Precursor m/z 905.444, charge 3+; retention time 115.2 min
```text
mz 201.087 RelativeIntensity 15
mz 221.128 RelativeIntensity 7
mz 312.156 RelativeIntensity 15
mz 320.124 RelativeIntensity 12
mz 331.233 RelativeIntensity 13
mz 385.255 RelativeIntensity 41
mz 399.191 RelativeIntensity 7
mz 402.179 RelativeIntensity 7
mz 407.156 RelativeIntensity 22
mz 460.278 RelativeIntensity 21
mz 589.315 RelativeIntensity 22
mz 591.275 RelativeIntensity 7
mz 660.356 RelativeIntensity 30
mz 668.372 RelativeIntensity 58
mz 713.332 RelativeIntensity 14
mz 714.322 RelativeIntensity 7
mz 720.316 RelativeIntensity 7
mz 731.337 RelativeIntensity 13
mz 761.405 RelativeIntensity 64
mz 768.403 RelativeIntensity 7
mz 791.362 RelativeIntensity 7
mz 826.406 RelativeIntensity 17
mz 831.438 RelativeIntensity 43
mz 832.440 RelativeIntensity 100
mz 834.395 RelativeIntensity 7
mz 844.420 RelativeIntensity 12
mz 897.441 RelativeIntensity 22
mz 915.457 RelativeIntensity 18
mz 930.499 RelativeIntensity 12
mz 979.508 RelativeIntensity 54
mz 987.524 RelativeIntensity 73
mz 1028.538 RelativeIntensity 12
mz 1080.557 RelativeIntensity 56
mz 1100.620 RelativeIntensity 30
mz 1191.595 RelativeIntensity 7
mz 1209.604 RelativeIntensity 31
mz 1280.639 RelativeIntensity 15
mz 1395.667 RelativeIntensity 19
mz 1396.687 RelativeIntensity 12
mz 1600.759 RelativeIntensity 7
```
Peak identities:
331.233	y3+ +ALK
460.278	y4+ +E
589.315	y5+ +E
660.356	y6+ +A
761.405	y7+ +T
832.440	y8+ +A
979.508	y9+ +F
1080.557	y10+ +T
1209.604	y11+ +E
1280.639	y12+ +A
1395.667	y13+ +D
731.337	b6+
844.420	b7+ +L
915.457	b8+ +A
1028.538	b9+ +L
1191.595	y11-H2O+
312.156	b3-H2O+
399.191	b4-H2O+
713.332	b6-H2O+
826.406	b7-H2O+
897.441	b8-H2O+
201.087	internal AE
320.124	internal GFD
402.179	internal SQW
407.156	internal SGFD
Top hit: ESISQWLALSGFDAETFATAEEALK, probability 99%
Intensity explained: 65%
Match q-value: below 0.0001
From protein: Two component, sigma54 specific, transcriptional regulator, Fis family (Pden_2964, A1B6A4)
Position in protein: 18-42
Species: Paracoccus denitrificans
Neutral mass: 2713.310 Da
Residues whose order the peaks leave open: E1-W6, S10-F12, A23-K25

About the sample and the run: The sample was sourced from Paracoccus denitrificans SD1. Conditions of this sample: material: cells. Cleavage enzyme: trypsin. Peptides were fragmented with HCD and the spectra were recorded on Orbitrap Exploris 480.